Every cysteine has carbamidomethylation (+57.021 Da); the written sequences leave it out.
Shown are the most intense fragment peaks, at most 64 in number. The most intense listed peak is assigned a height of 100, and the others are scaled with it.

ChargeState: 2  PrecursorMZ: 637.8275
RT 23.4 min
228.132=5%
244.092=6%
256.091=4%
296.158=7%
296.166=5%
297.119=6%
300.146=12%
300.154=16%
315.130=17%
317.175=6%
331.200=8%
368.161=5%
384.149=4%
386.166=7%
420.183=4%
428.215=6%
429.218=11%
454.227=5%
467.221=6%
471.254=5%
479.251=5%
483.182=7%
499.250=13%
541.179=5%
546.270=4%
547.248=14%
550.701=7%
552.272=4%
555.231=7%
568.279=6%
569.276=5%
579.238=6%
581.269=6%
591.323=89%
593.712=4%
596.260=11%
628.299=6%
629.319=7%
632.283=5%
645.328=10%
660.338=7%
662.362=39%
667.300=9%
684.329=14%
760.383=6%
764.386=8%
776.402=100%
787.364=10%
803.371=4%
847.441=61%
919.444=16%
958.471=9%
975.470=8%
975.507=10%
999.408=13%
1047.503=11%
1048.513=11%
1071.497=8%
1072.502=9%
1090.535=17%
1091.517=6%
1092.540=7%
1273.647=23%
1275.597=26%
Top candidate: LADQANAPYGVR (99%)
Formula: C55H87N17O18; Theoretical neutral mass: 1273.6415 Da; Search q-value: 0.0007; Protein: Glutamate racemase (murI, A0A0H3CCL4); Location: 30-41
Explained peaks:
228.132=5% = n/a
244.092=6% = internal DQ
256.091=4% = n/a
296.158=7% = n/a
296.166=5% = n/a
297.119=6% = n/a
300.146=12% = n/a
300.154=16% = b3
315.130=17% = internal ADQ
317.175=6% = n/a
331.200=8% = n/a
368.161=5% = n/a
384.149=4% = n/a
386.166=7% = internal ADQA
420.183=4% = n/a
428.215=6% = b4
429.218=11% = n/a
454.227=5% = n/a
467.221=6% = n/a
471.254=5% = a5
479.251=5% = n/a
483.182=7% = n/a
499.250=13% = b5
541.179=5% = n/a
546.270=4% = n/a
547.248=14% = n/a
550.701=7% = n/a
552.272=4% = n/a
555.231=7% = n/a
568.279=6% = n/a
569.276=5% = n/a
579.238=6% = n/a
581.269=6% = n/a
591.323=89% = y5
593.712=4% = n/a
596.260=11% = b6-NH3
628.299=6% = n/a
629.319=7% = precursor-NH3^2+
632.283=5% = n/a
645.328=10% = y6-NH3
660.338=7% = n/a
662.362=39% = y6
667.300=9% = b7-NH3
684.329=14% = b7
760.383=6% = n/a
764.386=8% = n/a
776.402=100% = y7
787.364=10% = n/a
803.371=4% = n/a
847.441=61% = y8
919.444=16% = n/a
958.471=9% = y9-NH3
975.470=8% = n/a
975.507=10% = y9
999.408=13% = n/a
1047.503=11% = n/a
1048.513=11% = n/a
1071.497=8% = n/a
1072.502=9% = y10-H2O
1090.535=17% = y10
1091.517=6% = n/a
1092.540=7% = n/a
1273.647=23% = n/a
1275.597=26% = n/a

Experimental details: Species: Caulobacter vibrioides NA1000. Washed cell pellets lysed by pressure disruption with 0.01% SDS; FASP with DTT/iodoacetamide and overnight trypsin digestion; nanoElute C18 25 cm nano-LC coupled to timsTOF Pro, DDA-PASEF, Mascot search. Sample conditions: strain: NA1000; material: whole cells. The proteins were cleaved with trypsin. Acquisition was done on timsTOF Pro.